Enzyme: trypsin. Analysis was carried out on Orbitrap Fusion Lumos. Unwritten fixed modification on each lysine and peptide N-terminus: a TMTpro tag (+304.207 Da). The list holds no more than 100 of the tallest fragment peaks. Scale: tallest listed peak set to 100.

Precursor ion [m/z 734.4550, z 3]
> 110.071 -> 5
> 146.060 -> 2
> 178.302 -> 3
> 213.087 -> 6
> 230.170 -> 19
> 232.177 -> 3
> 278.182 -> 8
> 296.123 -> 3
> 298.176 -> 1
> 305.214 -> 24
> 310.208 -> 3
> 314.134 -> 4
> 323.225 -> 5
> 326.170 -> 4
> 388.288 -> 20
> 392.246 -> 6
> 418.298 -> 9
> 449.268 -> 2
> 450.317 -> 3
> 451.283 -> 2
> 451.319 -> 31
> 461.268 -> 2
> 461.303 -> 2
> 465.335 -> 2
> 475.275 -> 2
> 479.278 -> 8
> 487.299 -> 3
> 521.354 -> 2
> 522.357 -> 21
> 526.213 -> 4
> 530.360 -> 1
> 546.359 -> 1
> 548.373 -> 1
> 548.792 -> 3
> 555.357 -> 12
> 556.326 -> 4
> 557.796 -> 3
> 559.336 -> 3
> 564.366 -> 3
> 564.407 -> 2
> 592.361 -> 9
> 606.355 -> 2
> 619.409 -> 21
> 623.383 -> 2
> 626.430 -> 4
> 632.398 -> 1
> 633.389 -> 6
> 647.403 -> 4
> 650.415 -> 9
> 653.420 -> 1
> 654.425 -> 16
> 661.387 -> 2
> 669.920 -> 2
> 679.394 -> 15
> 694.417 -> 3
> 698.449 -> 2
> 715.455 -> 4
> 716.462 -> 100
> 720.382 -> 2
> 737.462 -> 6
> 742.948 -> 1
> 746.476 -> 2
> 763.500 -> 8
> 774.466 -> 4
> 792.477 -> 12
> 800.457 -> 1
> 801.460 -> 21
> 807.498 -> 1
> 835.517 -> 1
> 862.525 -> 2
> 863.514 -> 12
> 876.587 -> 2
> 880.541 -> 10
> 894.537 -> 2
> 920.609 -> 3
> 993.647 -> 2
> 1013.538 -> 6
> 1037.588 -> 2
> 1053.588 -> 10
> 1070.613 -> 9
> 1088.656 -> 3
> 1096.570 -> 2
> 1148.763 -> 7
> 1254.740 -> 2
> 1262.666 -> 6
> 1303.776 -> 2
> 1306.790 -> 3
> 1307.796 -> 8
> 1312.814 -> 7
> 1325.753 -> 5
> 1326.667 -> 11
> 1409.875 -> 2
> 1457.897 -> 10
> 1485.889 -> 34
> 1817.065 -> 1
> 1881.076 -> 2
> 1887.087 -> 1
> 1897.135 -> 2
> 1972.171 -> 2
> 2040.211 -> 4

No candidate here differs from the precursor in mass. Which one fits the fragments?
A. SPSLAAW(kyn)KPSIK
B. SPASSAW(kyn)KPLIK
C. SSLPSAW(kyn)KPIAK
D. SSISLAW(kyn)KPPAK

It is D, SSISLAW(kyn)KPPAK. b and y ions matched to peaks: 3 for A, 3 for B, 5 for C and 16 for D.

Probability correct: 0.90
Matched peaks:
716.462,y4
1485.889,b8
451.319,y1
305.214,tag ion
522.357,y2
619.409,y3
679.394,b4
863.514,b6
792.477,b5
1457.897,a8
1053.588,b7
592.361,b3
479.278,b2
1148.763,y5
392.246,b1
774.466,b5-H2O
564.366,a3
310.208,y3 2+
694.417,AW(kyn)K internal
661.387,b4-H2O
623.383,W(kyn)K internal
1409.875,y7
669.920,y6 2+
698.449,y4-H2O
451.283,a2
461.268,b2-H2O
807.498,LAW(kyn)K internal
530.360,KP internal
835.517,a6